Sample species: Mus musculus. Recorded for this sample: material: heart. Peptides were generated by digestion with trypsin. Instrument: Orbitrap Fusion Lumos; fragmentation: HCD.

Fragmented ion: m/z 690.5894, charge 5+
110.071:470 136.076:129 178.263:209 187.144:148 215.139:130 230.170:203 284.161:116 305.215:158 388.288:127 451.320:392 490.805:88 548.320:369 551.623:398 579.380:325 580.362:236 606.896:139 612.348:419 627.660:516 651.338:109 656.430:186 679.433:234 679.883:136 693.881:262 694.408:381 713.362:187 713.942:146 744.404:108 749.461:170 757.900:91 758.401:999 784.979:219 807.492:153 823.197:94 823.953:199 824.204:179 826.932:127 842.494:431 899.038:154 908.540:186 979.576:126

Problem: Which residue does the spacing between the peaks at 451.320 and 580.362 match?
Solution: A residue mass of 129.043, that of glutamate (E), matches the observed gap of 129.042.

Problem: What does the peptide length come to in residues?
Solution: It has 19 residues.

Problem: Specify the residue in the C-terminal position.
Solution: Residue: lysine (K).

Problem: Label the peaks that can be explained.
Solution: y1 451.320, y2 580.362, y3 679.433, y5^2+ 606.896, y6^2+ 656.430, y7^2+ 713.942, y8^2+ 749.461, y9^2+ 784.979, y10^2+ 842.494, y11^2+ 899.038, b3^2+ 490.805, b4^2+ 548.320, b5^2+ 612.348, b6^2+ 693.881, b7^2+ 758.401, b8^2+ 826.932, b8^3+ 551.623, b10^3+ 627.660, b11^3+ 651.338, b13^3+ 713.362, imm H 110.071, imm Y 136.076, cleaved tag 305.215

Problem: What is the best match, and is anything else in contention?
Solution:
1. [+304.2071]-NK[+304.2071]EDQYEHLDAADVTK[+304.2071]VEK[+304.2071] (prob. 0.99)